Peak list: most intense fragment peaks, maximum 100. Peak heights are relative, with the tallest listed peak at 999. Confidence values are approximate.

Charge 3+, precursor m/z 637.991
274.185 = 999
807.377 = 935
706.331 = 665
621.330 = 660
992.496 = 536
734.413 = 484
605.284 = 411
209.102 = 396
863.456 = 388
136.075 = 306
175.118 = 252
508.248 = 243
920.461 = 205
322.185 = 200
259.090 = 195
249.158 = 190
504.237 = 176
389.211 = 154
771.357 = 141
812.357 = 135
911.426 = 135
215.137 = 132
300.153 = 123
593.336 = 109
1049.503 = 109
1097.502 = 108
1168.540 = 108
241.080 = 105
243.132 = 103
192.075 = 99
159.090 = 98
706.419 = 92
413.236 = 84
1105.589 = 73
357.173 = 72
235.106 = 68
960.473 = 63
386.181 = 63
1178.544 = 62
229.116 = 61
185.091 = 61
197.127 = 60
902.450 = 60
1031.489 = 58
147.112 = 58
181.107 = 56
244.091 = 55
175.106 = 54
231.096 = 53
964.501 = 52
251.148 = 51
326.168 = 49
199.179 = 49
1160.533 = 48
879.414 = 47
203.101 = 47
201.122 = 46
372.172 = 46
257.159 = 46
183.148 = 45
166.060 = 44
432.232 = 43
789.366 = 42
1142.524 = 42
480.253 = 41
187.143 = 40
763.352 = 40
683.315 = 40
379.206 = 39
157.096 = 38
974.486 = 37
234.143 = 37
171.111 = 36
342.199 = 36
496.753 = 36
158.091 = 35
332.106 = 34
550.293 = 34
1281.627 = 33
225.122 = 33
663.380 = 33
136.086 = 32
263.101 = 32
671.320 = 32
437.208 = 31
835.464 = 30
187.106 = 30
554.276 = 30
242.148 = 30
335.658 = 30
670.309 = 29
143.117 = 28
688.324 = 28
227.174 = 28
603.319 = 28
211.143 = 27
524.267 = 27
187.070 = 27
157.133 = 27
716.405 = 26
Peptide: AHLGELIEELTTTDDVR (firm)
Mods: none | Chemical formula: C81H134N22O31 | Calculated monoisotopic mass: 1910.9585 Da | Share of listed intensity explained: 78% | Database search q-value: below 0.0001 | Taxon: Sparus aurata
Annotated peaks:
143.117 → int. LG-28
158.091 → y1-17
171.111 → int. LG
175.106 → int. TT-28
175.118 → y1
181.107 → a2
185.091 → int. TT-18
187.070 → int. GE
187.143 → int. LT-28
197.127 → int. LT-18
199.179 → int. LI-28
203.101 → int. TT
209.102 → b2
215.137 → int. LT
225.122 → int. EL-18
227.174 → int. LI
231.096 → int. EE-28
241.080 → int. EE-18
243.132 → int. EL
251.148 → int. HL
257.159 → y2-17
259.090 → int. EE
274.185 → y2
300.153 → int. LGE
322.185 → b3
332.106 → int. TDD
372.172 → int. IEE
379.206 → b4
389.211 → y3
413.236 → int. LGEL
432.232 → b8(2+)
437.208 → int. HLGE
480.253 → a5
496.753 → b9(2+)
504.237 → y4
508.248 → b5
593.336 → a6
603.319 → b6-18
605.284 → y5
621.330 → b6
688.324 → y6-18
706.331 → y6
706.419 → a7
716.405 → b7-18
734.413 → b7
789.366 → y7-18
807.377 → y7
835.464 → a8
863.456 → b8
902.450 → y8-18
920.461 → y8
964.501 → a9
974.486 → b9-18
992.496 → b9
1031.489 → y9-18
1049.503 → y9
1105.589 → b10
1160.533 → y10-18
1178.544 → y10

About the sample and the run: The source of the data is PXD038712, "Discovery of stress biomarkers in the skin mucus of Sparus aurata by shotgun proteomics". Sampled organism(s): Sparus aurata. Experimental condition: material: skin mucus; treatment: repeated net-handling. Digestion enzyme: trypsin. Instrument = Q Exactive.